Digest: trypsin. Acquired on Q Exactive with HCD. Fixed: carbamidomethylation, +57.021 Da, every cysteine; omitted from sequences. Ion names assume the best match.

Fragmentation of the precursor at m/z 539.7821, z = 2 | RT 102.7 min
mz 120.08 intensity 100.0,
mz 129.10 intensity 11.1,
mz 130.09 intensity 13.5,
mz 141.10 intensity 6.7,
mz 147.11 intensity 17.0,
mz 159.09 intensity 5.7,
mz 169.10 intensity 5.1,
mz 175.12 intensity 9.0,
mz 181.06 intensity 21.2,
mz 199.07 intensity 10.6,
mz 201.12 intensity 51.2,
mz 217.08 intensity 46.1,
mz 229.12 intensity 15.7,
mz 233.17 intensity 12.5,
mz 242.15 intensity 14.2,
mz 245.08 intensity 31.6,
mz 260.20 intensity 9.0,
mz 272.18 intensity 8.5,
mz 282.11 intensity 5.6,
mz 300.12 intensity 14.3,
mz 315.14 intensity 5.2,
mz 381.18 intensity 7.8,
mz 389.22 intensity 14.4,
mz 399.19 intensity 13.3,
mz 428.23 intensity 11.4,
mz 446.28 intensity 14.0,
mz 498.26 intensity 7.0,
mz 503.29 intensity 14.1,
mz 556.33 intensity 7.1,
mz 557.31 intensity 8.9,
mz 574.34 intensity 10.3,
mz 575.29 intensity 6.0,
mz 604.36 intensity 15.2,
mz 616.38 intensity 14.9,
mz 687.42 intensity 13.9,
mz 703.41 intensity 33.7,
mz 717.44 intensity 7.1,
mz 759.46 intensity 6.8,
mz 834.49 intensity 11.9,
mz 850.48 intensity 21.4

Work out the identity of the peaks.
- 147.11: y1 +K
- 260.20: y2 +I
- 446.28: y3 +W
- 574.34: y4 +Q
- 687.42: y5 +L
- 834.49: y6 +F
- 245.08: b2 +DE
- 129.10: y1-H2O
- 130.09: y1-NH3
- 556.33: y4-H2O
- 557.31: y4-NH3
- 217.08: a2
- 242.15: int LQ
- 315.14: int QW
- 389.22: int FLQ
- 428.23: int LQW
- 120.08: imm F
- 159.09: imm W

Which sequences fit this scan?
DEFLQWIK (confidence 99%)
Probably mixed in: DLFSLTNLR/2 at m/z 539.80, with y1 175.12, b2 229.12, y4 503.29, y5 616.38, y6 703.41, y7 850.48